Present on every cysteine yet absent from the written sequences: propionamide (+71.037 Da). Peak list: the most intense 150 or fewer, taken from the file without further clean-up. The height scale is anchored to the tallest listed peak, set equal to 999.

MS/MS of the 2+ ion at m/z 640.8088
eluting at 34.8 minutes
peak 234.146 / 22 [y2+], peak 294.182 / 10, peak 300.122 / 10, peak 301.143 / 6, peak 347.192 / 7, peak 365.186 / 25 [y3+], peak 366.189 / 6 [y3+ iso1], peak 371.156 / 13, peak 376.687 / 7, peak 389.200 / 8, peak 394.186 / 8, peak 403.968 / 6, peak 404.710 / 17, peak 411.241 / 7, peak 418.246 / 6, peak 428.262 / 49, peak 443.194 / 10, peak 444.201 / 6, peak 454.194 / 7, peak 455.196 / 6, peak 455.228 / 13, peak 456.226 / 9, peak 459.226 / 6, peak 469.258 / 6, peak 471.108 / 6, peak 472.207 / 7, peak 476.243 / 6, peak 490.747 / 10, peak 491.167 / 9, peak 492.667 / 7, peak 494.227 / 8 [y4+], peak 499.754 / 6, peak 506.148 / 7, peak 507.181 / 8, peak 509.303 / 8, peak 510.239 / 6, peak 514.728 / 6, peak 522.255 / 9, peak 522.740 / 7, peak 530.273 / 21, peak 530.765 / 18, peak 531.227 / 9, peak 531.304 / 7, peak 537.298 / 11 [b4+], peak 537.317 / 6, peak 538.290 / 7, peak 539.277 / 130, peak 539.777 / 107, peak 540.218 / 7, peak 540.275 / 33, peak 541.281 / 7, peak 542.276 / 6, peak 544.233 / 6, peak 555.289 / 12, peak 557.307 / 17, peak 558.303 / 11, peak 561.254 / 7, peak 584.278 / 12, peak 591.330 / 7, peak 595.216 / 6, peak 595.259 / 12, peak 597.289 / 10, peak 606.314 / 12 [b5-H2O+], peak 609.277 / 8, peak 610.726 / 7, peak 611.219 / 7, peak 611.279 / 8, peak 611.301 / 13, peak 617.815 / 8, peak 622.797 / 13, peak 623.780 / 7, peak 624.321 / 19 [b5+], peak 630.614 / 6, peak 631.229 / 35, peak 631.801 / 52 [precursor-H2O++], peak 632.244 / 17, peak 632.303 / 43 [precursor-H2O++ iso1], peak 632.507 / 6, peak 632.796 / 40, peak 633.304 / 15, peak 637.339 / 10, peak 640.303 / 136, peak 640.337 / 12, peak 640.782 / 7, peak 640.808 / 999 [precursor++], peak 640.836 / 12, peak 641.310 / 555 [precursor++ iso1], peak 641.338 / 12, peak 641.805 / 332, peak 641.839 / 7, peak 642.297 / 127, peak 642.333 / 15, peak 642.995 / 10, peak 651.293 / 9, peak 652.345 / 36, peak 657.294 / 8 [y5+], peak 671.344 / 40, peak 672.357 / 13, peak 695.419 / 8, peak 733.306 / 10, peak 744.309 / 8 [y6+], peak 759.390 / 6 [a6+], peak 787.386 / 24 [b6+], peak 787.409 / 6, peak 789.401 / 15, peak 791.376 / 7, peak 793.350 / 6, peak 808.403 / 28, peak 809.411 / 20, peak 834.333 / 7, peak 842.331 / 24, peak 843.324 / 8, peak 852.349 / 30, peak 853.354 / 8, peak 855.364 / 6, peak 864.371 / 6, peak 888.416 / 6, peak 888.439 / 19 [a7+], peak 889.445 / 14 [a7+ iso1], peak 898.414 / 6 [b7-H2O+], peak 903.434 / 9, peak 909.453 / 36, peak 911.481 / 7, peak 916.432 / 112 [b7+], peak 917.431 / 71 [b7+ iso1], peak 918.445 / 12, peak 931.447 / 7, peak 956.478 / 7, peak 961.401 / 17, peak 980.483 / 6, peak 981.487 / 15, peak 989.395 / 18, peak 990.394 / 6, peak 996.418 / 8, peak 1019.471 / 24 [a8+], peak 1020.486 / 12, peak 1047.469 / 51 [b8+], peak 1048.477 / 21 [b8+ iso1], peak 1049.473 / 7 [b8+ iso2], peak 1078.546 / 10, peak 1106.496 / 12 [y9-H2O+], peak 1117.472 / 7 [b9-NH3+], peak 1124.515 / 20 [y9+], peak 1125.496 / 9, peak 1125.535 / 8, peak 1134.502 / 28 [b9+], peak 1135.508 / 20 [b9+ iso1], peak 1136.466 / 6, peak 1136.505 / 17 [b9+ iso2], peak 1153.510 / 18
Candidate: RPPWSYEMSK, probability 0.99
Mods: none
Monoisotopic mass: 1279.6019 Da
Bonds covered: 7 of 9
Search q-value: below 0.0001
From protein: Guanine nucleotide-binding protein-like 1 (GNL1, P36915)
Protein positions: 132-141
Protein's organism: Homo sapiens
Observed mass: 1279.603 Da

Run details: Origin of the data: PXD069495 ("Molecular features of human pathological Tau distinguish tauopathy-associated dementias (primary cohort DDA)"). Organism of origin: Homo sapiens. Conditions of this sample: material: cerebral cortex; clinical group: chronic traumatic encephalopathy; extract: sarkosyl-insoluble fraction. The protease used was trypsin. Recorded on timsTOF Pro.